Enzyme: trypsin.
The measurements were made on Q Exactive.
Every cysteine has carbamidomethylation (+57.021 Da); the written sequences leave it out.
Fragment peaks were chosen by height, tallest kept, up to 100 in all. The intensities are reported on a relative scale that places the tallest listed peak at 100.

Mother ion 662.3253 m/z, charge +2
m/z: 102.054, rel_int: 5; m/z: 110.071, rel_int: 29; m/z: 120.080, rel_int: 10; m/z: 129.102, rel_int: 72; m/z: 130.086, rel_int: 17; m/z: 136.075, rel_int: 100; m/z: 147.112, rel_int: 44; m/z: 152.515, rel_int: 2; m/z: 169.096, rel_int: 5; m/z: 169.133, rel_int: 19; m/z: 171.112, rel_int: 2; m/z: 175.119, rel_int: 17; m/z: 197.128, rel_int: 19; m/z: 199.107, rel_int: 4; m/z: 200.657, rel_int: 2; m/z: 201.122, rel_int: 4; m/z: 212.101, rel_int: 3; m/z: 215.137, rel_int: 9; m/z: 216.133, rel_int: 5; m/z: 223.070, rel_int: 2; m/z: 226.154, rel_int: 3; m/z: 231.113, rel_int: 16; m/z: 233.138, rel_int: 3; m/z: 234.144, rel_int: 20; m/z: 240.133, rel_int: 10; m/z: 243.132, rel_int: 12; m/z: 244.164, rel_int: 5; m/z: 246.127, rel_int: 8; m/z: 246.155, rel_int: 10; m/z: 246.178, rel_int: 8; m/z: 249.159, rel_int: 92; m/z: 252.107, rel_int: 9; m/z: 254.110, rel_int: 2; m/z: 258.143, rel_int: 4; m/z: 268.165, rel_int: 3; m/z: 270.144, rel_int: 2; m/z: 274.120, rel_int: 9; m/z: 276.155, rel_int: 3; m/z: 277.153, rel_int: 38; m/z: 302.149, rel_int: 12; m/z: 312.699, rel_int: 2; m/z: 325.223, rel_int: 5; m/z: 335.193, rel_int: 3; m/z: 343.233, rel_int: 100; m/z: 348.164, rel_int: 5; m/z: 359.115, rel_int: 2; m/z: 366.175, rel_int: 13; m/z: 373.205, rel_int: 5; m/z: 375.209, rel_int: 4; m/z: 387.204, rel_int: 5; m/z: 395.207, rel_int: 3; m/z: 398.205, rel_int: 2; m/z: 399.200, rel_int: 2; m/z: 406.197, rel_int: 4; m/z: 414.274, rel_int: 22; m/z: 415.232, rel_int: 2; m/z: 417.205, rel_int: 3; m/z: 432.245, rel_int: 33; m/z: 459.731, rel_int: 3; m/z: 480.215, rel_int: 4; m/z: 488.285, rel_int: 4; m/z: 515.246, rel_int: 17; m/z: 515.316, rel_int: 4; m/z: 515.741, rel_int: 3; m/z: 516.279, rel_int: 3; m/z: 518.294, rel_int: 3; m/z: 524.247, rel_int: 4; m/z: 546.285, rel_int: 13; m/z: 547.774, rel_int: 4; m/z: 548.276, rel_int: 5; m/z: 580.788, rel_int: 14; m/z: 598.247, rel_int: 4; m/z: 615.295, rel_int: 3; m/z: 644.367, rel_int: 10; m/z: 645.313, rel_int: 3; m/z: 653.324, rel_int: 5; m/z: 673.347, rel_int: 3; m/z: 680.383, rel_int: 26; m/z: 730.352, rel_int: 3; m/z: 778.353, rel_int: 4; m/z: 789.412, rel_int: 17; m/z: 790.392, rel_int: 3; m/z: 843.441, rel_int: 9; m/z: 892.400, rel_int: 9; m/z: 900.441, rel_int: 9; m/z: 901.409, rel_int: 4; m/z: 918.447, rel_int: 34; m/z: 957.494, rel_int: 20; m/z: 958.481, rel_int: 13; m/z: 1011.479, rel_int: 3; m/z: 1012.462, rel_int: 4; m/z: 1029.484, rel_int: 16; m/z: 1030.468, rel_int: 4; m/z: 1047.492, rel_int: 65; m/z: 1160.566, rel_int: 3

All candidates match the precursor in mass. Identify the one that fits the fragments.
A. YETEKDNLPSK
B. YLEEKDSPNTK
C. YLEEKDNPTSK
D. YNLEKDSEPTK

Pick C, YLEEKDNPTSK.

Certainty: secure
Ions assigned: 147.112 y1; 234.144 y2; 335.193 y3; 432.245 y4; 546.285 y5; 789.412 y7; 395.207 y7^2+; 918.447 y8; 459.731 y8^2+; 1047.492 y9; 524.247 y9^2+; 1160.566 y10; 580.788 y10^2+; 277.153 b2; 406.197 b3; 778.353 b6; 892.400 b7; 129.102 y1-H2O; 130.086 y1-NH3; 216.133 y2-H2O; 900.441 y8-H2O; 901.409 y8-NH3; 1029.484 y9-H2O; 1030.468 y9-NH3; 515.246 y9-H2O^2+; 515.741 y9-NH3^2+; 645.313 b5-H2O; 249.159 a2; 653.324 precursor-H2O^2+; 171.112 int(PT-CO); 199.107 int(PT); 212.101 int(NP); 215.137 int(LE-CO); 240.133 int(EK-H2O); 243.132 int(LE); 258.143 int(EK); 102.054 imm E; 136.075 imm Y